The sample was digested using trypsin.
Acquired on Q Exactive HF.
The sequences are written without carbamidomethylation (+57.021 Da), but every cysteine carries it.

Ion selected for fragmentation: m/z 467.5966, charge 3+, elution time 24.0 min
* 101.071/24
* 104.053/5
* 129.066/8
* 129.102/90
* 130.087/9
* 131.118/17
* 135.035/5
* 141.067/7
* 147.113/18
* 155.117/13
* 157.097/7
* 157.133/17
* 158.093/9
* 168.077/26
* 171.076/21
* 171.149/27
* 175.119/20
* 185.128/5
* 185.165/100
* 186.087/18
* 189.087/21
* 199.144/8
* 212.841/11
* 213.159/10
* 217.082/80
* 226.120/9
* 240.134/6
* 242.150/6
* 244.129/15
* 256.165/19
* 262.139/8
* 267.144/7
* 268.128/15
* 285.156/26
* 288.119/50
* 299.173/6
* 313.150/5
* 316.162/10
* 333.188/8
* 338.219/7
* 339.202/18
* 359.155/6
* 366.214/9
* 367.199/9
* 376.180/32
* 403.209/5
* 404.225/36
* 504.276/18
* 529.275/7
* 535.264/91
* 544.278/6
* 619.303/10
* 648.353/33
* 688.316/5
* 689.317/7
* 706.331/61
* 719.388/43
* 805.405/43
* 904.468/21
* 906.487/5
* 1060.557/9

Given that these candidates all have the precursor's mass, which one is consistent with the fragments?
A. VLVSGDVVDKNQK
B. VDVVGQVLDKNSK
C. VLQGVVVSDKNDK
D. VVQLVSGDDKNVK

Choice C (VLQGVVVSDKNDK). Matched b and y ions stand at 2 for A, 1 for B, 11 for C and 2 for D.

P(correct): 99%
Matched peaks: 147.11 (y1) | 262.14 (y2) | 376.18 (y3) | 504.28 (y4) | 619.30 (y5) | 706.33 (y6) | 805.41 (y7) | 403.21 (y7²⁺) | 904.47 (y8) | 1060.56 (y10) | 213.16 (b2) | 129.10 (y1-H2O) | 130.09 (y1-NH3) | 244.13 (y2-H2O) | 359.16 (y3-NH3) | 688.32 (y6-H2O) | 689.32 (y6-NH3) | 185.17 (a2) | 256.17 (internal GVV) | 285.16 (internal QGV) | 299.17 (internal LQG) | 101.07 (immonium Q)